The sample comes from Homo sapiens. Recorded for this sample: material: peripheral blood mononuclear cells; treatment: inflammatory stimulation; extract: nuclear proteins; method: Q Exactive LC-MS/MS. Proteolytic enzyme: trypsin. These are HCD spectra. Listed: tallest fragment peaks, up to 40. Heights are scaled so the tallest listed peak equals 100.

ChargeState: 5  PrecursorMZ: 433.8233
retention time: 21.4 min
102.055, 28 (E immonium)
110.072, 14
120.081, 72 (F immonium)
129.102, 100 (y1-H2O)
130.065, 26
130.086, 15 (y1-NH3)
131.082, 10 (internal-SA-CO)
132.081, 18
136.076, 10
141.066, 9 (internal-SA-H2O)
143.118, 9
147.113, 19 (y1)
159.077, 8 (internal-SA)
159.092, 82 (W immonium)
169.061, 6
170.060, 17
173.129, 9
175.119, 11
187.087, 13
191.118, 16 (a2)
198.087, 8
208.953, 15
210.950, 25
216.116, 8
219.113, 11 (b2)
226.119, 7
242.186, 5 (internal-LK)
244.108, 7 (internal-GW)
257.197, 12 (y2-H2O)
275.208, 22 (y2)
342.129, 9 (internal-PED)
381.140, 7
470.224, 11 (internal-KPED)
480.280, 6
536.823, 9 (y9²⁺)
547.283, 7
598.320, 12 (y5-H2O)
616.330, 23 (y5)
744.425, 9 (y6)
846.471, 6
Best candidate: FAGSAGWEGTESLKKPEDKK (0.90)
PTMs: none | Elemental formula: C96H149N25O32 | Error: +0.0 ppm | Protein match: Protein Red (IK, Q13123) | Neutral mass: 2164.080 Da